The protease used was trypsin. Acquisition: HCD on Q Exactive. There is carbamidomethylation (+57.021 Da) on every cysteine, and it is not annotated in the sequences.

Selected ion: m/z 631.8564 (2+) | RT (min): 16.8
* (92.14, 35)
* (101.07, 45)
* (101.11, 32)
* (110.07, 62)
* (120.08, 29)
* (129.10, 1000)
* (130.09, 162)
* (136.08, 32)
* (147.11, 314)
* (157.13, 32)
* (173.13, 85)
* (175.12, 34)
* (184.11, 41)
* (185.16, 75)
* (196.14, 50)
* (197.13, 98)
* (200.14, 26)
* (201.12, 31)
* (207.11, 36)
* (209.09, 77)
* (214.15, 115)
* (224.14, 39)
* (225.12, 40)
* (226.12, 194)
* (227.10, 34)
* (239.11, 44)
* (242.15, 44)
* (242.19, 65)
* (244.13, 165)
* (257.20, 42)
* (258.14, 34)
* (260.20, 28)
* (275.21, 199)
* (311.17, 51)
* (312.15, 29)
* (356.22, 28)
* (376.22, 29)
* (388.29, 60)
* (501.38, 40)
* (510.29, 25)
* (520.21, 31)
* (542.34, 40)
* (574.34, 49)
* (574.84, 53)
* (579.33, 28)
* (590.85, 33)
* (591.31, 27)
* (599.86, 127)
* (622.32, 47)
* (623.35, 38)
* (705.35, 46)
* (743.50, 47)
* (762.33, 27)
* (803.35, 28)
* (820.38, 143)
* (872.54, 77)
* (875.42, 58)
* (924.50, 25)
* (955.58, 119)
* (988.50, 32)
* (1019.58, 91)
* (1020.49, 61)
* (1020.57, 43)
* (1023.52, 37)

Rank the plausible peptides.
DKM(+15.99)ELEIIKK
Assignment confidence: 99%

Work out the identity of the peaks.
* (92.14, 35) [?]
* (101.07, 45) [?]
* (101.11, 32) [imm(K)]
* (110.07, 62) [?]
* (120.08, 29) [?]
* (129.10, 1000) [y1-18]
* (130.09, 162) [y1-17]
* (136.08, 32) [?]
* (147.11, 314) [y1]
* (157.13, 32) [?]
* (173.13, 85) [?]
* (175.12, 34) [?]
* (184.11, 41) [?]
* (185.16, 75) [?]
* (196.14, 50) [?]
* (197.13, 98) [?]
* (200.14, 26) [?]
* (201.12, 31) [?]
* (207.11, 36) [?]
* (209.09, 77) [?]
* (214.15, 115) [?]
* (224.14, 39) [?]
* (225.12, 40) [?]
* (226.12, 194) [b2-18]
* (227.10, 34) [b2-17]
* (239.11, 44) [?]
* (242.15, 44) [?]
* (242.19, 65) [?]
* (244.13, 165) [b2]
* (257.20, 42) [y2-18]
* (258.14, 34) [?]
* (260.20, 28) [?]
* (275.21, 199) [y2]
* (311.17, 51) [?]
* (312.15, 29) [?]
* (356.22, 28) [int(LEI)]
* (376.22, 29) [?]
* (388.29, 60) [y3]
* (501.38, 40) [y4]
* (510.29, 25) [y8^2+]
* (520.21, 31) [b4]
* (542.34, 40) [y9-64^2+]
* (574.34, 49) [y9^2+]
* (574.84, 53) [y9^2+ iso1]
* (579.33, 28) [?]
* (590.85, 33) [?]
* (591.31, 27) [?]
* (599.86, 127) [precursor-64^2+]
* (622.32, 47) [?]
* (623.35, 38) [?]
* (705.35, 46) [?]
* (743.50, 47) [y6]
* (762.33, 27) [b6]
* (803.35, 28) [?]
* (820.38, 143) [?]
* (872.54, 77) [y7]
* (875.42, 58) [b7]
* (924.50, 25) [b8-64]
* (955.58, 119) [y8-64]
* (988.50, 32) [b8]
* (1019.58, 91) [y8]
* (1020.49, 61) [?]
* (1020.57, 43) [?]
* (1023.52, 37) [?]

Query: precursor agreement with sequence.
With a calculated m/z of 631.8549, the error comes to +2.4 ppm.

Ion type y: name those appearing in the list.
y1, y2, y3, y4, y6, y7, y8 and y9.

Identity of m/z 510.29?
Identity of m/z 510.29: y8^2+ - the last 8 residues (MELEIIKK), charge 2+.

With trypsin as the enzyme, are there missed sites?
missed=2; after K2 and K9.